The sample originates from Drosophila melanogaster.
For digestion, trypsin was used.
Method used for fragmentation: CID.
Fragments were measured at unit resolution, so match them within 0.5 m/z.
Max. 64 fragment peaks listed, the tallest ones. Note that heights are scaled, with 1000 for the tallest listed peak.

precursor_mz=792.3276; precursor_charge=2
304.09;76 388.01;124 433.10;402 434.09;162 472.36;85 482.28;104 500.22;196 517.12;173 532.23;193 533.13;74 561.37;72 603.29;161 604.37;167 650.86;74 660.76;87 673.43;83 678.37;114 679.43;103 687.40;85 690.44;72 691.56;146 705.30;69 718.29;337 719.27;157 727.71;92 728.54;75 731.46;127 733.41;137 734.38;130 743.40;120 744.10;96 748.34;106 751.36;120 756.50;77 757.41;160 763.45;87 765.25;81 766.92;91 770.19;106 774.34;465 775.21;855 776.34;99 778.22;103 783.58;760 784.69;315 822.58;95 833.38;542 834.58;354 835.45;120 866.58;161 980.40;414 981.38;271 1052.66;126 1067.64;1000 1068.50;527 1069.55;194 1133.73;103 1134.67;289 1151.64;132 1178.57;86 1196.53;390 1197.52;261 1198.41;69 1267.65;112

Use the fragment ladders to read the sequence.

Precursor record: m/z 792.3276 | charge 2+ | neutral mass 1582.641 Da.

y ladder (C-terminus first), start = water + proton (19.018):
y2 304.09: +285.07 = a gap that may be E + R, or V + W (this step gives no order)
y3 433.10: +129.01 = E
y4 532.23: +99.13 = V
y5 603.29: +71.06 = A
y6 718.29: +115.00 = D
y7 833.38: +115.09 = D
y8 980.40: +147.02 = F
y9 1067.64: +87.24 = S
y10 1196.53: +128.89 = E
y11 1267.65: +71.12 = A
Going from the last y ion to the whole peptide (MH+): 316.00 = a gap, left open

b-ion series, N-terminus onward, starting at 1.007 (a proton):
b 388.01: +387.00 = a gap, left open
b 517.12: +129.11 = E
b 604.37: +87.25 = S
b 751.36: +146.99 = F

Putting the steps together: {316.00}AESFDDAVE{285.07}. This is not a full sequence.

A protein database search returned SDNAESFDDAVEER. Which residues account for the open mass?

SDN accounts for the 316.00 gap (calc. 316.102).
ER accounts for the 285.07 gap (calc. 285.144).
Peptide mass: 1582.638 Da (calculated).

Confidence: firm
Ions assigned:
y2 304.09
y3 433.10
y4 532.23
y5 603.29
y6 718.29
y7 833.38
y8 980.40
y9 1067.64
y10 1196.53
y11 1267.65
y12++ 691.56
b4 388.01
b5 517.12
b6 604.37
b7 751.36
b5-NH3 500.22
parent-H2O++ 783.58
y3 13C 434.09
y4 13C 533.13
y6 13C 719.27
y9 13C 1068.50
y10 13C 1197.52